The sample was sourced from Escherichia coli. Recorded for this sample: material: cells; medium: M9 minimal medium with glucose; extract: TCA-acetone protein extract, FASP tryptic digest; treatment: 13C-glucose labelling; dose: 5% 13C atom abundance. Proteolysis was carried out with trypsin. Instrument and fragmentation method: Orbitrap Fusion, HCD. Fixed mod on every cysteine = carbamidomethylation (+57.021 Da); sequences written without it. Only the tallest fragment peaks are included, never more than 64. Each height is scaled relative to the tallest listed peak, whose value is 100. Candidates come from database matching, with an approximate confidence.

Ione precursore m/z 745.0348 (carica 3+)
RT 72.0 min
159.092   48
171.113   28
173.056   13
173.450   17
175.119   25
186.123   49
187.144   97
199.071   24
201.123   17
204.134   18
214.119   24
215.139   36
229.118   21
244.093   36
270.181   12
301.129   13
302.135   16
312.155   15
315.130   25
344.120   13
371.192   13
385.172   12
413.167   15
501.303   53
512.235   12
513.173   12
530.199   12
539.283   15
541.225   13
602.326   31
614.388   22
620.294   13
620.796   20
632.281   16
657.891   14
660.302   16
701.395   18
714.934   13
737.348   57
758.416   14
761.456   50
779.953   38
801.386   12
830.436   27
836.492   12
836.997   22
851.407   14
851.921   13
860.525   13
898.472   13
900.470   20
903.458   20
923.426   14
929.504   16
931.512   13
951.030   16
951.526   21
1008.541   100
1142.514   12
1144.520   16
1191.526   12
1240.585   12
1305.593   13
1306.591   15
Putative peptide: DGAALGYSHGFN(+0.98)IVEVGEQIR
Estimated confidence: fairly high, 90%
Also possible: n/a
Modifications: deamidation on N12
Theoretical neutral mass: 2232.0811 Da
Precursor error: +0.7 ppm
From protein: Ketol-acid reductoisomerase (NADP(+)) (ilvC, P58256)
Neutral mass: 2232.083 Da
Order not shown by the fragments: D1-G2, L5-I13, G17-I20
Peak annotations: 175.119 (y1), 602.326 (y5), 701.395 (y6), 830.436 (y7), 929.504 (y8), 173.056 (b2), 244.093 (b3), 315.130 (b4)